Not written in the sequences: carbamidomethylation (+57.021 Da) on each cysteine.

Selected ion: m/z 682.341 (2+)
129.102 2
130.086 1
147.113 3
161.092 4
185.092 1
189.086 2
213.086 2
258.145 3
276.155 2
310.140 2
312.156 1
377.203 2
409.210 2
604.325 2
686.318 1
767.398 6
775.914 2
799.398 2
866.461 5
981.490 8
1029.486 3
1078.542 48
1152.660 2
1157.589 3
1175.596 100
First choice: TSPPDVYNLTEK [0.99]
Chemical formula: C60H94N14O22; Calculated mass: 1362.6667 Da; Matched intensity: 95%; Cleavages seen: 9 of 11; From protein: F-box only protein 21-like (LOC113508012, A0A7E5X2Z7); Location: 60-71; Species: Trichoplusia ni; Residues whose order the peaks leave open: T1-S2, N8-L9
Ions assigned: y10 (1175.596) | y9 (1078.542) | y8 (981.490) | y6 (767.398) | y7 (866.461) | a2 (161.092) | y1 (147.113) | y10-H2O (1157.589) | a3 (258.145) | y5 (604.325) | internal PD (213.086) | internal PPD (310.140) | y1-H2O (129.102) | internal PPDV (409.210) | y3 (377.203) | y2 (276.155) | b2 (189.086) | internal PPDVYN (686.318) | internal SP (185.092) | internal PDV (312.156) | y1-NH3 (130.086)

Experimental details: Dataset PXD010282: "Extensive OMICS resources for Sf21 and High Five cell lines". The study's record names Spodoptera frugiperda and Trichoplusia ni. Proteins were digested with trypsin. Peaks come from MaxQuant's processed lists, in which most multiply charged fragments are given as 1+.